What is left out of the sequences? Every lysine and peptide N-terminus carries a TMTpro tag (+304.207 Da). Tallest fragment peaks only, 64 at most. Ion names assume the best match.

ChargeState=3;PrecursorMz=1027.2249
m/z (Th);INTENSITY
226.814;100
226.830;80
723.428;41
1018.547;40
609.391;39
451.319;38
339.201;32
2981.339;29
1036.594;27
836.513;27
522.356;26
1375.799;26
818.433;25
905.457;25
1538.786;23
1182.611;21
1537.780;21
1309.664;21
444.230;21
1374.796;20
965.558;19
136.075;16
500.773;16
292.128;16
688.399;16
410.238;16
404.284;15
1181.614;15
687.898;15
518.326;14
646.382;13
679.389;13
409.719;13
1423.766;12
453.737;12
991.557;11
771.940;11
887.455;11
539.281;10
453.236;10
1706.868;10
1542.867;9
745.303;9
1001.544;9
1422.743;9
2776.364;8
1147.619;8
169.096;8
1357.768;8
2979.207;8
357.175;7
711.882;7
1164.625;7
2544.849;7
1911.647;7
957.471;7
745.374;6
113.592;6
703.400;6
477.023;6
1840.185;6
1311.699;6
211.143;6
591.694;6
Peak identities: y(1) +K 451.32, y(2) +A 522.36, y(3) +S 609.39, y(4) +N 723.43, y(5) +L 836.51, y(6) +E 965.56, y(7) +A 1036.59, y(10) +PLQ 1374.80, y(10)^2+ 687.90, y(12) +PA 1542.87, y(12)^2+ 771.94, b(1) +V 404.28, b(2) +N 518.33, b(3) +Q 646.38, b(4) +G 703.40, b(5) +D 818.43, b(6) +S 905.46, b(7) +L 1018.55, b(8) +Y 1181.61, b(9) +Q 1309.66, b(10) +I 1422.74, b(11) +D 1537.78, y(8)-17 1147.62, y(10)-17 1357.77, y(10)-17^2+ 679.39, b(6)-18 887.46, int. PA 169.10, int. PL 211.14, int. YQ 292.13, int. PLQ 339.20, int. QID 357.18, int. APLQ 410.24, int. PLQAE 539.28, Imm-Y 136.08, y(10)^2+ isotope 688.40, y(10) isotope 1375.80, b(11) isotope 1538.79
Candidate sequences: {"VNQGDSLYQIDPAPLQAELNSAK": 0.99}
Modified residues: only the fixed ones | Theoretical neutral mass: 3078.6483 Da | Error: +1.5 ppm | Bond coverage: 19 of 22 | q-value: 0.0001 | Observed mass: 3078.653 Da | Stretches of unproven order: P12-A13, P14-Q16

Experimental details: Digested with trypsin. For these measurements the instrument was Orbitrap Fusion Lumos.